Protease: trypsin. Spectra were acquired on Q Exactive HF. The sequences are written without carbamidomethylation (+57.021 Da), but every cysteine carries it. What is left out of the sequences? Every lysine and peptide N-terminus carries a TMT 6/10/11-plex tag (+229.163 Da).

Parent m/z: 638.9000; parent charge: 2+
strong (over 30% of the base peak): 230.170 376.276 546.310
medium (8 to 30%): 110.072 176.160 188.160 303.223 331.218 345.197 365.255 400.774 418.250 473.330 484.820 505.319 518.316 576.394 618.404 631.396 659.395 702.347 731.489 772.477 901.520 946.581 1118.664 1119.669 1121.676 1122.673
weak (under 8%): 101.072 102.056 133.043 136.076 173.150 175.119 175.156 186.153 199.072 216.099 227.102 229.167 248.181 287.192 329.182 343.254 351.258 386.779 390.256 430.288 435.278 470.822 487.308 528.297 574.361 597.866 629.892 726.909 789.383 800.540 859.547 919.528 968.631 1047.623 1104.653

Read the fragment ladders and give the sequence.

Precursor neutral mass is 1275.785 Da (m/z 638.9000, charge state 2+).

y series (read from the C-terminus; start 19.018, water plus a proton):
y1 376.276: +357.258 = K(+229.16)
y2 505.319: +129.043 = E
y3 618.404: +113.085 = L/I
y4 731.489: +113.085 = L/I
y5 859.547: +128.058 = Q
y6 946.581: +87.034 = S
The whole peptide (MH+) lies 330.21 above the last y ion, matching T with the terminal +229.16

b-ion ladder, read starting at the N-terminus, from a single proton (1.007):
b1 331.218: +330.211 = T with the terminal +229.16
b2 418.250: +87.032 = S
b3 546.310: +128.060 = Q
b4 659.395: +113.085 = L/I
b5 772.477: +113.082 = L/I
b6 901.520: +129.043 = E
Beyond the last b ion, up to the whole peptide (MH+, less water): 357.26 = K(+229.16)

Matched peptide: TSQLLEK. Calculated mass: 1275.780 Da. Telling L from I takes more than these masses.

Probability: 99%
Ions assigned:
  376.276 y1+
  505.319 y2+
  618.404 y3+
  731.489 y4+
  859.547 y5+
  946.581 y6+
  331.218 b1+
  418.250 b2+
  546.310 b3+
  659.395 b4+
  772.477 b5+
  901.520 b6+
  487.308 y2-H2O+
  528.297 b3-H2O+
  303.223 a1+
  390.256 a2+
  518.316 a3+
  631.396 a4+
  629.892 precursor-H2O++
  329.182 int SQL
  101.072 Imm-Q
  102.056 Imm-E
  230.170 tag ion